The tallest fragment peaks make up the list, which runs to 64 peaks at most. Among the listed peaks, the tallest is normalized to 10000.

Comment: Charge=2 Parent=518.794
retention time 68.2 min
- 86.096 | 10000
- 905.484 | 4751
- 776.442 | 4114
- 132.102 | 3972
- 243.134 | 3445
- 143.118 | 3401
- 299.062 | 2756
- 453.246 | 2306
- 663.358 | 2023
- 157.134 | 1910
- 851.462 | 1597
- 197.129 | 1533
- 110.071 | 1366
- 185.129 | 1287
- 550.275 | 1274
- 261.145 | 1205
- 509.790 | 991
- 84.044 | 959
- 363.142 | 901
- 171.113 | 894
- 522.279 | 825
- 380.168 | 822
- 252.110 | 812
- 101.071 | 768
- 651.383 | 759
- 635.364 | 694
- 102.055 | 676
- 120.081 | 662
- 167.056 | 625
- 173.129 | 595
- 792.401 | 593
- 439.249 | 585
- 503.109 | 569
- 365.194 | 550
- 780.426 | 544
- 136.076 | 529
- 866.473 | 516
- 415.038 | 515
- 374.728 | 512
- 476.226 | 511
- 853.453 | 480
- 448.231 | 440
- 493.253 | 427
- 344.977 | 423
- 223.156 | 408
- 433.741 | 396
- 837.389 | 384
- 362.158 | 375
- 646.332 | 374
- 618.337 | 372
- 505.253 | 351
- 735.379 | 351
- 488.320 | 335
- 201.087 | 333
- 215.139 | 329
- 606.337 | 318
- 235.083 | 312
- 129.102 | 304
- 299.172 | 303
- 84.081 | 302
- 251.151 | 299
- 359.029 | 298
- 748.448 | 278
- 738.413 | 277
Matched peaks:
84.04 → E-H2O immonium
86.10 → L/I immonium
101.07 → Q immonium
102.06 → E immonium
110.07 → H immonium
132.10 → y1
143.12 → a2
171.11 → b2
223.16 → int HI-CO
243.13 → y2-H2O
251.15 → int HI
252.11 → int NH
261.15 → y2
299.17 → b3
365.19 → int NHI
380.17 → int QNH
433.74 → y7++
453.25 → b8++
493.25 → int LQNH
509.79 → precursor-H2O++
522.28 → a5
550.28 → b5
635.36 → a6
646.33 → b6-NH3
663.36 → b6
738.41 → y6
748.45 → a7
776.44 → b7
866.47 → y7
905.48 → b8
Match: GLQNHIIEI (0.99)
Mods: none
Formula: C46H77N13O14
Calculated mass: 1035.5713 Da
Matched intensity: 68%
Protein's organism: Homo sapiens

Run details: The material is from Homo sapiens. Experimental condition: run type: fraction series; strain: SK-N-MC expressing HLA-A*02:01; material: cells; health: Ewing sarcoma; treatment: interferon gamma; dose: 100 IU/mL; time: 24 h; extract: HLA class I peptides (bb7.2 immunoprecipitation); fraction: 4. Enzyme field: none; sample not digested. Spectra were acquired by HCD fragmentation; the instrument was Orbitrap Fusion.